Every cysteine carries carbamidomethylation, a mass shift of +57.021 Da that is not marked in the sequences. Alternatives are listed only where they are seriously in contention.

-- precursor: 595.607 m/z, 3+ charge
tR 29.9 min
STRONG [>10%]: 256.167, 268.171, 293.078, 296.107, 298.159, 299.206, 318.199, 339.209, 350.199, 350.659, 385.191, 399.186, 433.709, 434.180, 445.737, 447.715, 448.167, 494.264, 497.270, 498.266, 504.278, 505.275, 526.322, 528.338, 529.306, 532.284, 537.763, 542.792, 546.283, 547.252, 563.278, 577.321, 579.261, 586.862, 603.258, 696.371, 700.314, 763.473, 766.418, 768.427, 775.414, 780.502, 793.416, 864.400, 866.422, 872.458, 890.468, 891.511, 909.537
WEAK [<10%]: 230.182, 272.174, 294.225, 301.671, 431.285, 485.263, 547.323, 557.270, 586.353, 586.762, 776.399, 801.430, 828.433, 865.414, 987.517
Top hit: K[Label:2H(4)]HS[Phospho]PS[Phospho]PPPPTPTESR[Label:13C(6)], probability 99%
Backbone bonds with an ion: 8 of 14 | Protein: SWI/SNF complex subunit SMARCC1 (SMARCC1, Q92922) | Position in protein: 326-340 | Species: Homo sapiens | Precursor neutral mass: 1783.799 Da
Peak labels: 268.17 y2+, 498.27 y4+, 298.16 y5++, 696.37 y6+, 793.42 y7+, 890.47 y8+, 445.74 y8++, 987.52 y9+, 494.26 y9++, 542.79 y10++, 775.41 y7-H2O+, 872.46 y8-H2O+, 485.26 y9-H2O++, 339.21 b3-H3PO4+, 603.26 b5-H3PO4+, 700.31 b6-H3PO4+, 350.66 b6-H3PO4++, 399.19 b7-H3PO4++, 447.72 b8-H3PO4++

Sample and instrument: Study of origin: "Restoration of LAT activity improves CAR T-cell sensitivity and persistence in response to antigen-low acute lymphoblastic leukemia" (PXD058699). The biological material was derived from Homo sapiens. Conditions of this sample: strain: Jurkat (CD22BBz CAR clone) co-incubated with NALM6; material: cells; time: 15 min co-incubation; extract: phosphopeptides (TiO2 and Fe-NTA enrichment); fraction: high pH fraction 11. Digest: trypsin. The measurements used Q Exactive HF-X as the mass spectrometer and HCD for fragmentation.